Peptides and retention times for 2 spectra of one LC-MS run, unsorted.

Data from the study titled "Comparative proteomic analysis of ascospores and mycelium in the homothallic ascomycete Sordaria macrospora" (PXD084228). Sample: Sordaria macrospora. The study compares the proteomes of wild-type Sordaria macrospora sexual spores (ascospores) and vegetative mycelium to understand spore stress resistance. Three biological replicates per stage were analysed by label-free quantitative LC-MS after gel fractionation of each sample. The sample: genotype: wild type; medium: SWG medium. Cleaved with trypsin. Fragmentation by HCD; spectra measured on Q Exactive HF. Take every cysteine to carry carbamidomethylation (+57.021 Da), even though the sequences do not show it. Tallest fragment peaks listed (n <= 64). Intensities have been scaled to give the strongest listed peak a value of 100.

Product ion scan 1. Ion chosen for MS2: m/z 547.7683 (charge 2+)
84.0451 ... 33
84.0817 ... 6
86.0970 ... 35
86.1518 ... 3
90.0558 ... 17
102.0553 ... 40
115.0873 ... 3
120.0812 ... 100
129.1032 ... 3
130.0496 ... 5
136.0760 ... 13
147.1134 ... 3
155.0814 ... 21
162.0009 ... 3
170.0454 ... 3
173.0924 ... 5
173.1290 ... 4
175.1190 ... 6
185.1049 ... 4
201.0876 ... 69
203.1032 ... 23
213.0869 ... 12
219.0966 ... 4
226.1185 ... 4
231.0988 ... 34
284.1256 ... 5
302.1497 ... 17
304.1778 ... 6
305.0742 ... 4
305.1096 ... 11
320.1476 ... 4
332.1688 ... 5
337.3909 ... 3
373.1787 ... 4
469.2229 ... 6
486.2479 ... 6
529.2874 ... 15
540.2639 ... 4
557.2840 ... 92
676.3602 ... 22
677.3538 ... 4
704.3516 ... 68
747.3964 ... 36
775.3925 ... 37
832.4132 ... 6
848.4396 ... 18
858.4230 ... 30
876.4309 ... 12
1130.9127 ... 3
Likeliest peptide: [Formyl]-RFPGAFATEA
Reliability: 0.90
Interpreted peaks:
84.0451 Imm-E-H2O
90.0558 y1
102.0553 Imm-E
120.0812 Imm-F
155.0814 int. PG
173.0924 int. AT
185.1049 b1
201.0876 y2-H2O
203.1032 int. TE-CO
213.0869 int. TE-H2O
219.0966 y2
226.1185 int. PGA
231.0988 int. TE
302.1497 int. FPG
304.1778 a2
320.1476 y3
332.1688 b2
373.1787 y4-H2O
469.2229 b4-NH3
486.2479 b4
529.2874 a5
540.2639 b5-NH3
557.2840 b5
676.3602 a6
704.3516 b6
747.3964 a7
775.3925 b7
848.4396 a8
858.4230 b8-H2O
876.4309 b8
Eluted at 53.2 min

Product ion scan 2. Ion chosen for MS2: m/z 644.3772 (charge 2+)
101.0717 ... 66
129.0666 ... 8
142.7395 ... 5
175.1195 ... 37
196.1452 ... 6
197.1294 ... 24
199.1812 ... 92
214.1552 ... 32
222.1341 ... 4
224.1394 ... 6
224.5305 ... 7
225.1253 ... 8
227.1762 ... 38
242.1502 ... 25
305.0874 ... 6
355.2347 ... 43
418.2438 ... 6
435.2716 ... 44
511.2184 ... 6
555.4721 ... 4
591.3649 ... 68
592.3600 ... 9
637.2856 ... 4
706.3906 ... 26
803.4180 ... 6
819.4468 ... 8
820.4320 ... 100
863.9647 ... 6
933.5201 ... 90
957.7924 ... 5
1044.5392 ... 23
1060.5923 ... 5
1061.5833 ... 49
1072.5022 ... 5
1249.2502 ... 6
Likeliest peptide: LLQINN[Deamidated]GVFIR
Reliability: 0.99
Interpreted peaks:
101.0717 Imm-Q
175.1195 y1
199.1812 a2
214.1552 int. LQ-CO
227.1762 b2
242.1502 int. LQ
355.2347 b3
418.2438 y3-NH3
435.2716 y3
591.3649 y5
706.3906 y6
820.4320 y7
933.5201 y8
1044.5392 y9-NH3
1061.5833 y9
Eluted at 54.5 min